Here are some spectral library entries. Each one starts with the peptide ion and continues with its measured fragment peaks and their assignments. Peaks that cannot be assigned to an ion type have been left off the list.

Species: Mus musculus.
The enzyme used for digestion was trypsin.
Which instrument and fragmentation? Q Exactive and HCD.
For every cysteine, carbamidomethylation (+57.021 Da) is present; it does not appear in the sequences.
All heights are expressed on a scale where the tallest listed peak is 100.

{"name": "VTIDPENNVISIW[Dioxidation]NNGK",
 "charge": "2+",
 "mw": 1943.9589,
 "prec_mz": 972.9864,
 "x": [850.404, 963.490, 201.123, 650.290, 173.128, 1516.739, 429.236, 758.871, 330.166, 554.254, 633.265, 296.197, 341.145, 455.189, 432.220, 750.355, 763.364, 227.103, 667.343, 1290.633, 833.376, 204.134, 183.112, 129.102, 318.177, 982.480, 1499.724, 213.087, 244.094, 456.171, 185.093],
 "ab": [100, 71, 65, 46, 39, 33, 23, 22, 21, 21, 19, 18, 17, 17, 17, 17, 16, 15, 15, 14, 14, 13, 12, 11, 10, 10, 7, 5, 5, 5, 5],
 "ion": ["y7", "y8", "b2", "y5", "a2", "y13", "b4", "y13 2+", "int. TID", "int. PENNV", "y5-NH3", "b3-H2O", "int. PEN", "int. PENN", "y4", "y13-NH3 2+", "y6", "int. PE", "int. PENNVI", "y11", "y7-NH3", "y2", "b2-H2O", "y1-H2O", "y3", "b9", "y13-NH3", "int. DP", "int. EN", "int. DPEN", "int. DP-CO"]}
Certainty: 90%

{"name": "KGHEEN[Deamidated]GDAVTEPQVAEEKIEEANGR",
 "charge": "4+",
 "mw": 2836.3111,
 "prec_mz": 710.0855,
 "x": [785.396, 470.194, 939.374, 226.118, 623.307, 524.266, 900.442, 1038.441, 673.338, 561.244, 523.934, 519.728, 175.119, 675.305, 672.835, 325.186, 788.384, 1174.552, 417.219, 231.096, 434.675, 868.336, 546.261, 203.102, 1269.535, 1045.519, 916.488, 1245.599, 110.072, 183.112, 1268.540, 570.252, 1121.499, 173.128, 523.264, 201.123, 776.888, 101.071, 736.870, 841.414],
 "ab": [100, 42, 33, 33, 22, 20, 20, 19, 17, 16, 16, 15, 14, 14, 13, 13, 13, 12, 12, 12, 11, 10, 9, 9, 9, 9, 9, 8, 8, 8, 7, 7, 7, 7, 6, 6, 6, 6, 6, 6],
 "ion": ["y14 2+", "b9 2+", "b9", "int. PQ", "y11 2+", "y14 3+ iso1", "y16 2+", "b10", "y12 2+ iso1", "b11-H2O 2+", "y14 3+", "b10 2+", "y1", "y6", "y12 2+", "int. PQV", "y7", "y10", "y4", "int. TE", "b8 2+", "b8", "y5", "int. TE-CO", "b12 iso1", "y9", "y8", "y11", "Imm-H", "int. VT-H2O", "b12", "b11 2+", "b11-H2O", "int. VT-CO", "y9 2+", "int. VT", "y14-NH3 2+", "Imm-Q", "y13 2+", "y15-NH3 2+"]}
Certainty: 90%